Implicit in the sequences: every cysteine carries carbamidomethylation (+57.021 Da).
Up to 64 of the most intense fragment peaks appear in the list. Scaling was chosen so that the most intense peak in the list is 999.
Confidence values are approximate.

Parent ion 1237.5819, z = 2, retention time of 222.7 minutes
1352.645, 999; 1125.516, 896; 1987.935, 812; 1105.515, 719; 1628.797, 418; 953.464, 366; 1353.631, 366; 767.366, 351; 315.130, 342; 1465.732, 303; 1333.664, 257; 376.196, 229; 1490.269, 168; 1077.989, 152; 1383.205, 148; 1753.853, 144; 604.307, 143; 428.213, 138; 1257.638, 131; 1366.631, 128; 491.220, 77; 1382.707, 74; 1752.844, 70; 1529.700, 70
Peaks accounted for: 376.196 y3 +NSR | 491.220 y4 +D | 604.307 y5 +L | 767.366 y6 +Y | 953.464 y8 +SV | 1125.516 y10 +GD | 1352.645 y12 +NL | 1465.732 y13 +I | 1628.797 y14 +Y | 1987.935 y17 +PFD
Rank 1: VNGDTPFDYINLGDSVYLDNSR (75%); or VNGNTPFDYINLGDSVYLDNSR with an M+1 precursor (10%)
Neutral mass: 2473.149 Da

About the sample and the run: Organism: Pseudomonas putida KT2440. Sample details: strain: PaW85 (KT2440 isogenic); material: whole cells; genotype: truA deletion; medium: M9 glucose + casamino acids; time: mid-log phase. Protein digestion was performed with trypsin. The instrument in this experiment was LTQ Orbitrap XL.